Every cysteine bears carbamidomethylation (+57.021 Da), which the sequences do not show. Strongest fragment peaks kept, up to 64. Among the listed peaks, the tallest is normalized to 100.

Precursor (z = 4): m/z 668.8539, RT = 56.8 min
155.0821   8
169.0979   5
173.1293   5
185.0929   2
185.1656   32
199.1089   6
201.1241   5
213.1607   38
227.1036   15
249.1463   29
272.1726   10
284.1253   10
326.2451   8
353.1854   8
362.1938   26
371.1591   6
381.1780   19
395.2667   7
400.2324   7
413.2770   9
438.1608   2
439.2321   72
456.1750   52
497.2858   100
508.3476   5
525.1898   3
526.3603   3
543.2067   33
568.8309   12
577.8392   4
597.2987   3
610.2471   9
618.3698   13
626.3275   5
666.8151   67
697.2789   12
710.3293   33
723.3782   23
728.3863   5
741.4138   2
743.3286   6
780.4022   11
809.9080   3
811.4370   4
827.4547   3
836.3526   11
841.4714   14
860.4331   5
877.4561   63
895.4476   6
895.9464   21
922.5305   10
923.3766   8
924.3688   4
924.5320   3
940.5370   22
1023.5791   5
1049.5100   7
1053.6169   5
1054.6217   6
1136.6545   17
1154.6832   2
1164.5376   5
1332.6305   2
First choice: VLLSLAEDVLTVSPADGDPGPEPGAPR
Probability correct: 0.99
PTMs: none
Elemental formula: C117H190N30O41
Precursor error: +6.0 ppm
Bond coverage: 18 of 26
Order not shown by the fragments: V1-L2, A6-D8, T11-V12, P14-A15, G17-D18, G24-A25, P26-R27
What each peak is:
- 497.2858: y5
- 439.2321: y9^2
- 666.8151: y14^2
- 877.4561: y9
- 456.1750: int PADGD
- 213.1607: b2
- 710.3293: y15^2
- 185.1656: a2
- 249.1463: y5^2
- 362.1938: y7^2
- 723.3782: y7
- 940.5370: b9
- 381.1780: int PGPE
- 1136.6545: b11-H2O
- 227.1036: int PE
- 841.4714: b8
- 780.4022: y8
- 272.1726: y2
- 922.5305: b9-H2O
- 284.1253: int PAD
- 413.2770: b4
- 353.1854: y7-H2O^2
- 155.0821: int PG
- 326.2451: b3
- 395.2667: b4-H2O
- 400.2324: y4
- 1049.5100: y11
- 371.1591: int SPAD
- 1054.6217: b10+i
- 199.1089: int PE-CO
- 201.1241: int LS
- 1053.6169: b10
- 173.1293: int LS-CO
- 860.4331: y9-NH3
- 626.3275: y6
- 169.0979: int PA
- 1164.5376: y12
- 508.3476: b5-H2O
- 526.3603: b5
- 1332.6305: y14
- 185.0929: int SP

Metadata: Derived from Homo sapiens. The enzyme used for digestion was trypsin. Dissociation method: HCD.